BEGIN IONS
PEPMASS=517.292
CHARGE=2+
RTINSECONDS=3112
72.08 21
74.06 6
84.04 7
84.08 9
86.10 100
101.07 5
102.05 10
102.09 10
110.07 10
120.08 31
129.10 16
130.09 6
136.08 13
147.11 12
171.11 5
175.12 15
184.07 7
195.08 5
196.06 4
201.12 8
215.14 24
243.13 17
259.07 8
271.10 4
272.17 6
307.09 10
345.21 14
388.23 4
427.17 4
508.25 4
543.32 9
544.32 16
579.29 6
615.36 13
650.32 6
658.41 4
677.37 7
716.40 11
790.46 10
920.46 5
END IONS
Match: LGFTAGVVNR (very strong)
Modifications: none
Molecular formula: C46H76N14O13
Monoisotopic mass: 1032.5716 Da
Backbone bonds with an ion: 6 of 9
Precursor neutral mass: 1032.569 Da
Ions assigned: 86.10 imm L/I, 120.08 imm F, 72.08 imm V, 544.32 y5, 175.12 y1, 615.36 y6, 716.40 y7, 74.06 imm T, 171.11 b2, 388.23 y3

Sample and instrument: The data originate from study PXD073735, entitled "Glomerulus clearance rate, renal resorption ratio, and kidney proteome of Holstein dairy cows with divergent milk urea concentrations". Species sampled: Bos taurus. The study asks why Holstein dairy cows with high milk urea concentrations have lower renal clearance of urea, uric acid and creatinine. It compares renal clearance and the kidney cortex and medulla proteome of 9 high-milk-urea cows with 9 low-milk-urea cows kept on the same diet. The sample: strain: German Holstein; material: kidney cortex and medulla; medium: total mixed ration, 15% crude protein. Digestion: trypsin. Mass spectrometer used: Q Exactive HF.